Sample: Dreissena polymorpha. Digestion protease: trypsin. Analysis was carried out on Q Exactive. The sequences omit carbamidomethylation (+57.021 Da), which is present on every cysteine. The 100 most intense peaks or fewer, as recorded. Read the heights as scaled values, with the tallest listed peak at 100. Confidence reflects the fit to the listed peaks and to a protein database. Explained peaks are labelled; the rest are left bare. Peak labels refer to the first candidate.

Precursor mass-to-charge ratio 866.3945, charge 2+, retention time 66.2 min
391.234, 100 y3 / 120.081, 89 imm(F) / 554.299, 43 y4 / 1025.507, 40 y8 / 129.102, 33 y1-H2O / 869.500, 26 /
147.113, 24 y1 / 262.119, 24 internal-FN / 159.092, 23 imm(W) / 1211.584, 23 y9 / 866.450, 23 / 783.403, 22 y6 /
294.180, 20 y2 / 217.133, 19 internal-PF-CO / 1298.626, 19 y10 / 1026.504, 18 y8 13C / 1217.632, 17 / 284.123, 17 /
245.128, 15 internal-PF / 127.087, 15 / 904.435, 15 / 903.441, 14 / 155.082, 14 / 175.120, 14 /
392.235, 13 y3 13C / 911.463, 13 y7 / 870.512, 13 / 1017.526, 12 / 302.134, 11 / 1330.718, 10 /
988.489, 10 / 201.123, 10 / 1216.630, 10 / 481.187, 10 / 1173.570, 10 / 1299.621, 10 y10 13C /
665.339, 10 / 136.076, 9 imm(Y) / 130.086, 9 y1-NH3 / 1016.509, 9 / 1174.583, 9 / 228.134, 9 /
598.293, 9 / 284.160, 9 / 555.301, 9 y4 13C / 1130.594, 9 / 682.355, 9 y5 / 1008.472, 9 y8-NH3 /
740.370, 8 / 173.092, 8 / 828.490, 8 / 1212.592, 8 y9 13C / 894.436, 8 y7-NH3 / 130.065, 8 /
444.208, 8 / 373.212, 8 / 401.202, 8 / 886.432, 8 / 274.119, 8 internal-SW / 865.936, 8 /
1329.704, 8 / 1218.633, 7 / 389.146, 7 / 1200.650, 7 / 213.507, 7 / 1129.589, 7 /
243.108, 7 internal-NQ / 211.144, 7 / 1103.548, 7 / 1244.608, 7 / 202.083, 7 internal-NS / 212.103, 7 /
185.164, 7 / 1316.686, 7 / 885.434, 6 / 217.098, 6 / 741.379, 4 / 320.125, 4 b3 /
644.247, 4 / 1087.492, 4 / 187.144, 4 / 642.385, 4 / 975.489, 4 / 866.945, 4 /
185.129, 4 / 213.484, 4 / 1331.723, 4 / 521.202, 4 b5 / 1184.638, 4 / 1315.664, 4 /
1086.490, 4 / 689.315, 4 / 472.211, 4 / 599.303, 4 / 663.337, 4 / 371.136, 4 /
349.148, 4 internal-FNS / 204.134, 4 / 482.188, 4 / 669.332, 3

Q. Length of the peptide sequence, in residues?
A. Residues: 14.

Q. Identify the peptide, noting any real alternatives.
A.
1. GDFNSWNQTQYPFK (confident, 99%)

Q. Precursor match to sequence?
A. The calculated m/z is 866.3917, so the error is +3.2 ppm.